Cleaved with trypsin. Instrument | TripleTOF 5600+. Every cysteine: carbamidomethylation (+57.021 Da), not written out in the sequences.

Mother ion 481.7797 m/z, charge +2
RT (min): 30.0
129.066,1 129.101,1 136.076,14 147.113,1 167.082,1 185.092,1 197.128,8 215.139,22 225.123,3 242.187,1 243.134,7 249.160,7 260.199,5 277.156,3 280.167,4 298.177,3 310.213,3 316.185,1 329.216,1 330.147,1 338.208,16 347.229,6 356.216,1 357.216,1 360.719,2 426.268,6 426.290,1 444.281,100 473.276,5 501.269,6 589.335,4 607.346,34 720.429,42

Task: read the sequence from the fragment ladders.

Precursor m/z 481.7797, charge 2+, neutral mass 961.545 Da.

y series from the C-terminal end, starting value H2O + H+ (19.018):
y1 147.113: +128.095 = K
y2 260.199: +113.086 = L/I
y3 347.229: +87.030 = S
y4 444.281: +97.052 = P
y5 607.346: +163.065 = Y
y6 720.429: +113.083 = L/I
Intact peptide (MH+) less the final y ion: 242.12 = a gap that may be E + L/I, or K + N (this step gives no order)

b ladder (N-terminus first), start = proton (1.007):
b2 243.134: +242.127 = a gap that may be E + L/I, or K + N (this step gives no order)
b3 356.216: +113.082 = L/I

Putting the steps together: <242.127>LYPSLK. This is not a full sequence. Mass does not tell L from I, so L stands for either.

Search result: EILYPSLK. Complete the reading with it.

242.127 = EI (calculated 242.127)
Calculated mass 961.548 Da; observed 961.545 Da.

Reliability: secure
Annotated peaks: y1 at 147.113, y2 at 260.199, y3 at 347.229, y4 at 444.281, y5 at 607.346, y6 at 720.429, y6^2 at 360.719, b2 at 243.134, b3 at 356.216, y1-H2O at 129.101, y2-H2O at 242.187, y3-H2O at 329.216, y4-H2O at 426.268, y5-H2O at 589.335, b2-H2O at 225.123, b3-H2O at 338.208, b4-H2O at 501.269, a2 at 215.139, int PS-H2O at 167.082, int PS at 185.092, int LY-CO at 249.160, int LY at 277.156, int PSL-H2O at 280.167, int PSL at 298.177, Imm-Y at 136.076